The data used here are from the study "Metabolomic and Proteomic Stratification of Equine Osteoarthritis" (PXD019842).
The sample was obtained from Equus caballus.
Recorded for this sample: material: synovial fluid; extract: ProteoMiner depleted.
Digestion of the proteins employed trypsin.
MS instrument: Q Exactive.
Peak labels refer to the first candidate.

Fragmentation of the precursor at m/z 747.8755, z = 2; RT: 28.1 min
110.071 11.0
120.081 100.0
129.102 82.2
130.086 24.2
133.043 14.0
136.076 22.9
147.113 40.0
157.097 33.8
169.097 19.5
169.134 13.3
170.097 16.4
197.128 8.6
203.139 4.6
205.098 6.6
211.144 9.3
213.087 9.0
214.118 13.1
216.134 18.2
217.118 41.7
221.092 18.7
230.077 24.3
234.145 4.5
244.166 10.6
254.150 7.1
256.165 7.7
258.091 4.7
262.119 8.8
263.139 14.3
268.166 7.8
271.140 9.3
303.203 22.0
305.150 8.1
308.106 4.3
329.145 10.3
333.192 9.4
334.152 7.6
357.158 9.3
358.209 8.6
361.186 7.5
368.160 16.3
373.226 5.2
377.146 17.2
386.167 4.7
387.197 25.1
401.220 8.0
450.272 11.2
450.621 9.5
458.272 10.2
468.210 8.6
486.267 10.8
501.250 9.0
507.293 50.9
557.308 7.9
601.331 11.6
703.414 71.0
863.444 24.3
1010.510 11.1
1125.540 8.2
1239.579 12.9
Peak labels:
* 120.081 = F immonium
* 129.102 = a2
* 130.086 = y1-NH3
* 133.043 = C(cam) immonium
* 147.113 = y1
* 157.097 = b2
* 169.134 = internal PV-CO
* 197.128 = internal PV
* 205.098 = internal GF
* 214.118 = internal VN
* 230.077 = internal ND
* 254.150 = internal PVG
* 256.165 = b3
* 258.091 = internal C[Carbamidomethyl]P
* 262.119 = internal GFG
* 271.140 = internal GVN
* 303.203 = y3
* 308.106 = internal FC[Carbamidomethyl]
* 329.145 = internal VND
* 357.158 = internal C[Carbamidomethyl]PV
* 361.186 = internal VGFG
* 377.146 = internal NDF
* 386.167 = internal GVND
* 401.220 = internal PVGF
* 450.272 = y4
* 468.210 = b5-NH3
* 507.293 = y5
* 557.308 = internal PVGFGV
* 703.414 = y7
* 863.444 = y8
* 1010.510 = y9
* 1125.540 = y10
* 1239.579 = y11
What it could be:
  VGVNDFC[Carbamidomethyl]PVGFGVK	99%
Modified residues: carbamidomethylation on C7 | Theoretical neutral mass: 1493.7337 Da | Error: +1.8 ppm | Backbone bonds with an ion: 10 of 13 | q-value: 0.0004 | Species: Equus caballus | Measured neutral mass: 1493.736 Da | Order not shown by the fragments: V1-G2, P8-V9, G12-V13